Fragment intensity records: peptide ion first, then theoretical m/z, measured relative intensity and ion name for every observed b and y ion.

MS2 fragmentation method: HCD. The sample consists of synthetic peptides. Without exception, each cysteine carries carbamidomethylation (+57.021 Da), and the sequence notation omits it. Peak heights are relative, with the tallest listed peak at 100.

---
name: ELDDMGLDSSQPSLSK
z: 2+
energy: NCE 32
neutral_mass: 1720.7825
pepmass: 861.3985
msms:
  147.113: 7  # y1
  234.145: 19  # y2
  243.134: 9  # b2
  347.229: 8  # y3
  358.161: 3  # b3
  434.261: 6  # y4
  473.188: 13  # b4
  531.314: 100  # y5
  604.228: 3  # b5
  659.372: 3  # y6
  661.250: 5  # b6
  746.404: 11  # y7
  774.334: 3  # b7
  833.436: 21  # y8
  889.361: 2  # b8
  948.463: 40  # y9
  976.393: 1  # b9
  1061.547: 13  # y10
  1118.569: 47  # y11
  1191.483: 1  # b11
  1249.609: 10  # y12
  1364.636: 6  # y13
  1479.663: 8  # y14

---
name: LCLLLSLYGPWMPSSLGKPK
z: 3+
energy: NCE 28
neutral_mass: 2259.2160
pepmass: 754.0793
msms:
  147.113: 34  # y1
  244.166: 34  # y2
  274.122: 100  # b2
  387.206: 69  # b3
  407.245: 26  # y8²⁺
  500.290: 33  # b4
  613.374: 32  # b5
  642.842: 21  # y12²⁺
  724.374: 46  # y13²⁺
  780.916: 26  # y14²⁺
  813.483: 90  # y8
  813.490: 90  # b7
  824.432: 70  # y15²⁺
  880.974: 86  # y16²⁺
  937.516: 67  # y17²⁺
  994.058: 94  # y18²⁺
  1284.677: 37  # y12

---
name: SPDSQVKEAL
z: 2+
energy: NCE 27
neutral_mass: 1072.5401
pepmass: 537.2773
msms:
  132.102: 34  # y1
  185.092: 30  # b2
  203.139: 27  # y2
  300.119: 34  # b3
  332.182: 6  # y3
  344.205: 1  # y6²⁺
  371.690: 2  # b7²⁺
  387.151: 13  # b4
  436.211: 23  # b8²⁺
  445.235: 2  # y8²⁺
  460.277: 41  # y4
  471.730: 75  # b9²⁺
  493.761: 100  # y9²⁺
  515.210: 22  # b5
  559.345: 32  # y5
  614.278: 35  # b6
  742.373: 10  # b7
  774.436: 36  # y7
  871.416: 34  # b8
  889.463: 51  # y8
  942.453: 44  # b9
  986.515: 3  # y9